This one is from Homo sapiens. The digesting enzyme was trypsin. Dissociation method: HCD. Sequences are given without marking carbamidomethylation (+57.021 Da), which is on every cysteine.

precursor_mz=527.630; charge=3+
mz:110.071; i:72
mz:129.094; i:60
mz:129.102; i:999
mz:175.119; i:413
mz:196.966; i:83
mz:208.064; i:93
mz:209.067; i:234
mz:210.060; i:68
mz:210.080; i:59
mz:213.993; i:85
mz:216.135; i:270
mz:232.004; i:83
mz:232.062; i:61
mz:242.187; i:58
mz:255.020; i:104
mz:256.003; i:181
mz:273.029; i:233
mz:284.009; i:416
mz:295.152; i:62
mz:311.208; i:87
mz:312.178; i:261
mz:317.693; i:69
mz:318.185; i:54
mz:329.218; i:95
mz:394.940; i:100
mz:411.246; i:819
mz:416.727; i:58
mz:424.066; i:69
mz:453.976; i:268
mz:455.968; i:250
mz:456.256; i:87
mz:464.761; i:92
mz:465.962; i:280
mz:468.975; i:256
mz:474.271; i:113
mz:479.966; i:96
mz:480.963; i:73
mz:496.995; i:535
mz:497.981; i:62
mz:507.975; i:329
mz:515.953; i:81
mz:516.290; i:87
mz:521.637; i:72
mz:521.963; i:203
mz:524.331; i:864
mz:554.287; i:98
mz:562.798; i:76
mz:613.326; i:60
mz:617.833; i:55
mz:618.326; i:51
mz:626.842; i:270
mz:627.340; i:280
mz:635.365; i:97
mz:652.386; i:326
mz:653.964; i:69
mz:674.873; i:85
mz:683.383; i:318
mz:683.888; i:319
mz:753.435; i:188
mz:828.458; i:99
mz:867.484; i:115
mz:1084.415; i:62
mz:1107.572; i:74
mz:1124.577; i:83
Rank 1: SKLKQENTQLVHR (prob. 90%)
Modified residues: none | Calculated monoisotopic mass: 1579.8794 Da | Backbone bonds with an ion: 10 of 12 | Source protein: Rab11 family-interacting protein 4 (RAB11FIP4, Q86YS3) | Location: 366-378 | Organism: Homo sapiens | Observed mass: 1579.868 Da | Residues whose order the peaks leave open: S1-K2, Q5-E6
Fragment annotation:
mz:110.071; i:72; ann:immonium H
mz:129.094; i:60; ann:none
mz:129.102; i:999; ann:none
mz:175.119; i:413; ann:y1
mz:196.966; i:83; ann:none
mz:208.064; i:93; ann:none
mz:209.067; i:234; ann:none
mz:210.060; i:68; ann:none
mz:210.080; i:59; ann:none
mz:213.993; i:85; ann:none
mz:216.135; i:270; ann:b2
mz:232.004; i:83; ann:none
mz:232.062; i:61; ann:none
mz:242.187; i:58; ann:int(KL)
mz:255.020; i:104; ann:none
mz:256.003; i:181; ann:none
mz:273.029; i:233; ann:none
mz:284.009; i:416; ann:none
mz:295.152; i:62; ann:y2-17
mz:311.208; i:87; ann:b3-18
mz:312.178; i:261; ann:y2
mz:317.693; i:69; ann:none
mz:318.185; i:54; ann:y5-17^2
mz:329.218; i:95; ann:b3
mz:394.940; i:100; ann:none
mz:411.246; i:819; ann:y3
mz:416.727; i:58; ann:none
mz:424.066; i:69; ann:none
mz:453.976; i:268; ann:none
mz:455.968; i:250; ann:none
mz:456.256; i:87; ann:b8-18^2
mz:464.761; i:92; ann:none
mz:465.962; i:280; ann:none
mz:468.975; i:256; ann:none
mz:474.271; i:113; ann:none
mz:479.966; i:96; ann:none
mz:480.963; i:73; ann:none
mz:496.995; i:535; ann:none
mz:497.981; i:62; ann:none
mz:507.975; i:329; ann:none
mz:515.953; i:81; ann:none
mz:516.290; i:87; ann:none
mz:521.637; i:72; ann:none
mz:521.963; i:203; ann:precursor-17^3
mz:524.331; i:864; ann:y4
mz:554.287; i:98; ann:none
mz:562.798; i:76; ann:y9^2
mz:613.326; i:60; ann:none
mz:617.833; i:55; ann:y10-18^2
mz:618.326; i:51; ann:y10-17^2
mz:626.842; i:270; ann:y10^2
mz:627.340; i:280; ann:y10^2 M+1
mz:635.365; i:97; ann:b11^2
mz:652.386; i:326; ann:y5
mz:653.964; i:69; ann:none
mz:674.873; i:85; ann:y11-17^2
mz:683.383; i:318; ann:y11^2
mz:683.888; i:319; ann:y11^2 M+1
mz:753.435; i:188; ann:y6
mz:828.458; i:99; ann:b7
mz:867.484; i:115; ann:y7
mz:1084.415; i:62; ann:none
mz:1107.572; i:74; ann:none
mz:1124.577; i:83; ann:y9